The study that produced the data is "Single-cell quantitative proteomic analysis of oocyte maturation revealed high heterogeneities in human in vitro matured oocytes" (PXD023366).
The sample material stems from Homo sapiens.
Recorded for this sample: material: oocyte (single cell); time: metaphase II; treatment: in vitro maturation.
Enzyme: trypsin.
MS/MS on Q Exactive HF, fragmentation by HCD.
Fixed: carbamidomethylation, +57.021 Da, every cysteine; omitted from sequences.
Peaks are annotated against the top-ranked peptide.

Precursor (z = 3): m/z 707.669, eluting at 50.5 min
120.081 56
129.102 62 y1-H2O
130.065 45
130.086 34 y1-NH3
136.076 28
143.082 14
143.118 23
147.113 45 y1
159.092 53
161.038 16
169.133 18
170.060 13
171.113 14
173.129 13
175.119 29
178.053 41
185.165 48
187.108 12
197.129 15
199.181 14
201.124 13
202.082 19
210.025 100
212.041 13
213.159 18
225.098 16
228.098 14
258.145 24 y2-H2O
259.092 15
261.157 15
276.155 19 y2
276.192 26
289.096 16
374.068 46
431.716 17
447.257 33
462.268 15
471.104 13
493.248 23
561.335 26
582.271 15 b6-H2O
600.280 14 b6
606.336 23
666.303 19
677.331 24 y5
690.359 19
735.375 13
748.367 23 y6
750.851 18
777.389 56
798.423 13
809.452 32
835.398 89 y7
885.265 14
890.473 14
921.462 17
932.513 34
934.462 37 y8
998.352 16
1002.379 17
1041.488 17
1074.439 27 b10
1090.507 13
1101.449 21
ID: TCGPLASEEELVSACQLEK
Chance of being right: 90%
Could also be: n/a
Intensity explained: 25%
Bonds covered: 8 of 18
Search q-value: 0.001
Protein match: Protein PAT1 homolog 2 (PATL2, C9JE40)
Protein's organism: Homo sapiens
Observed mass: 2119.985 Da